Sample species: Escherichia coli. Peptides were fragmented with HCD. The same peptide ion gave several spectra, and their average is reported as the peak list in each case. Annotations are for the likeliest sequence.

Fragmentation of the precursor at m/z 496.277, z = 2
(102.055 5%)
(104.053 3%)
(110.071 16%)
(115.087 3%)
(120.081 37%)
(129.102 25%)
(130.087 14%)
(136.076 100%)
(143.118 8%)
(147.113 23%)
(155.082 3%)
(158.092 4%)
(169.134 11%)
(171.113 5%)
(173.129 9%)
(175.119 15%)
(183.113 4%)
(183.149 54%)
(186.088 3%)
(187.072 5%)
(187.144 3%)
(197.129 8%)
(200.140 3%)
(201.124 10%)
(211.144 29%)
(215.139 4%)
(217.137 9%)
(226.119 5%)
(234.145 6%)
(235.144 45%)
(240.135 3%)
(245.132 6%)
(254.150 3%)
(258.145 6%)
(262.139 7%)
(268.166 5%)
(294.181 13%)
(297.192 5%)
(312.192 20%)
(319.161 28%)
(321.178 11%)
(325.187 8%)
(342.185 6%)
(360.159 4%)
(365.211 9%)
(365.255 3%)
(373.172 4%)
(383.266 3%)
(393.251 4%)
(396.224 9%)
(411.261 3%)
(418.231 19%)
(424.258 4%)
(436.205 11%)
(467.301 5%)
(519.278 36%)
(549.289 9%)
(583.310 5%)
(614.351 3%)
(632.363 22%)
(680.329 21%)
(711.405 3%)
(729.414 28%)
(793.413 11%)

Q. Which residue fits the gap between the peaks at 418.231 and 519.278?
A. The residue matching the gap of 101.047 is threonine (T), residue mass 101.048.

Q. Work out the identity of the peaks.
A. y1 = 147.11 | y2 = 262.14 | y3 = 319.16 | y4 = 418.23 | y5 = 519.28 | y6 = 632.36 | y7 = 729.41 | y7 2+ = 365.21 | y1-H2O = 129.10 | y1-NH3 = 130.09 | y6-H2O = 614.35 | y7-H2O = 711.41 | b2-H2O = 245.13 | b3-H2O = 342.19 | a2 = 235.14 | int TV-CO = 173.13 | int TV-H2O = 183.11 | int PL-CO = 183.15 | int LT-CO = 187.14 | int LT-H2O = 197.13 | int TV = 201.12 | int PL = 211.14 | int LT = 215.14 | int TVG-H2O = 240.14 | int TVG = 258.15 | int PLT-H2O = 294.18 | int PLT = 312.19 | int TVGD = 373.17 | int PLTV = 411.26 | int PLTVGD = 583.31 | imm Y = 136.08

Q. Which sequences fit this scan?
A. VYPLTVGDK - 99%

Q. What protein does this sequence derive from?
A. Cation efflux system protein CusB (cusB, P77239), residues 135 to 143.

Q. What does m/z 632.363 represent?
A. m/z 632.363 is due to y6, that is, the last 6 residues (LTVGDK), charge 1+.

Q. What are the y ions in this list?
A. y1, y2, y3, y4, y5, y6 and y7.

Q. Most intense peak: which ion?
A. m/z 136.076: imm Y, the immonium ion of tyrosine.